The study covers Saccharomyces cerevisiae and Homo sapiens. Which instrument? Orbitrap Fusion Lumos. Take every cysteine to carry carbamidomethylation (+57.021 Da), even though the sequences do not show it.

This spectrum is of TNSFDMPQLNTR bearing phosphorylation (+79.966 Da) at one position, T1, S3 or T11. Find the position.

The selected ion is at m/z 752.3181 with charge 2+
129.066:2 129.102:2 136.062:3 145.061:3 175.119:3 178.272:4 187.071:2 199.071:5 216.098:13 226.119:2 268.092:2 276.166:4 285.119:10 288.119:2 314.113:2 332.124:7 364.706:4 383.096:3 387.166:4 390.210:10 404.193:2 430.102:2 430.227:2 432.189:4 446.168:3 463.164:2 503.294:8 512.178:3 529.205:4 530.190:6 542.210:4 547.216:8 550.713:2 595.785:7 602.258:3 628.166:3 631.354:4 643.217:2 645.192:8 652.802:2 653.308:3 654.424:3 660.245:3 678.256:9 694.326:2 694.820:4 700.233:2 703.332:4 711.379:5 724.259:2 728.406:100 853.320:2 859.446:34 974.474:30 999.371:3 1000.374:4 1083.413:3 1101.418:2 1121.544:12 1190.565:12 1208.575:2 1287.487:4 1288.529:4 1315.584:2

site: S3 | peptide: TNS(ph)FDMPQLNTR. Putting the modification on S3 matches b2 at 216.098 and y10 at 1288.529; putting it on T1 does not. Supporting ion data: y6 at 728.406, y7 at 859.446 and y8 at 974.474. Fit: S3, not T11.

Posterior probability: 99%
Ions assigned:
175.119: y1
276.166: y2
390.210: y3
503.294: y4
631.354: y5
728.406: y6
364.706: y6²⁺
859.446: y7
430.227: y7²⁺
974.474: y8
1121.544: y9
1288.529: y10
216.098: b2
383.096: b3
645.192: b5
711.379: y6-NH3
1190.565: y10-H3PO4
595.785: y10-H3PO4²⁺
652.802: y11-H3PO4²⁺
199.071: b2-NH3
285.119: b3-H3PO4
432.189: b4-H3PO4
547.216: b5-H3PO4
628.166: b5-NH3
678.256: b6-H3PO4
703.332: precursor-H3PO4²⁺
226.119: int(PQ)
430.102: int(S(ph)FD)
653.308: y11-H3PO4²⁺+i